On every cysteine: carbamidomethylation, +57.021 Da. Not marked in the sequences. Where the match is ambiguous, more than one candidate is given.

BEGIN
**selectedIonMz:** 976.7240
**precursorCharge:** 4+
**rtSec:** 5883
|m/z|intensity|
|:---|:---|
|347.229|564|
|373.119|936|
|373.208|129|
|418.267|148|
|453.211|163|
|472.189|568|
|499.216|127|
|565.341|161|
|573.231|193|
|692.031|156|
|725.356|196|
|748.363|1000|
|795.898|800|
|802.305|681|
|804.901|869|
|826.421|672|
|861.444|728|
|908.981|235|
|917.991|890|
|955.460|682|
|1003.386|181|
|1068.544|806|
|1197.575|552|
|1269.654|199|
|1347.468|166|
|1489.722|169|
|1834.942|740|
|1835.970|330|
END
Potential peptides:
1. SVHELAGTLDRNDSIILPCDVTNDAEIETCFASIK, probability 90%
PTMs: only the fixed ones | Formula: C165H267N45O60S2 | Calculated mass: 3902.8666 Da | Precursor error: +0.1 ppm | Backbone bonds with an ion: 13 of 34 | Protein match: Enoyl-[acyl-carrier-protein] reductase [NADH] FabI (fabI, P54616) | Position in protein: 48-82 | Species: Bacillus subtilis
Ion assignments: y3 at 347.229, y4 at 418.267, y5 at 565.341, y6 at 725.356, y7 at 826.421, y8 at 955.460, y9 at 1068.544, y10 at 1197.575, b4 at 453.211, b14^2 at 748.363, b15^2 at 804.901, b16^2 at 861.444, b17 at 1834.942, b17^2 at 917.991, y26-H2O^2 at 1489.722, b15-H2O^2 at 795.898, b17-H2O^2 at 908.981, int. PCD at 373.119, int. PCDV at 472.189

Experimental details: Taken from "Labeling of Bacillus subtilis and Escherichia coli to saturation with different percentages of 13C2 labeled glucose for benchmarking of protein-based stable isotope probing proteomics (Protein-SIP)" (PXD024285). The study covers Escherichia coli and Bacillus subtilis subsp. subtilis 6051-HGW. Sample conditions: strain: ATCC 6051; material: cells; medium: Bacillus minimal medium with glucose; treatment: glucose-2-13C labeling; dose: 0% 13C2 glucose (natural abundance). The peptides result from digestion with trypsin. MS/MS on Q Exactive Plus, fragmentation by HCD.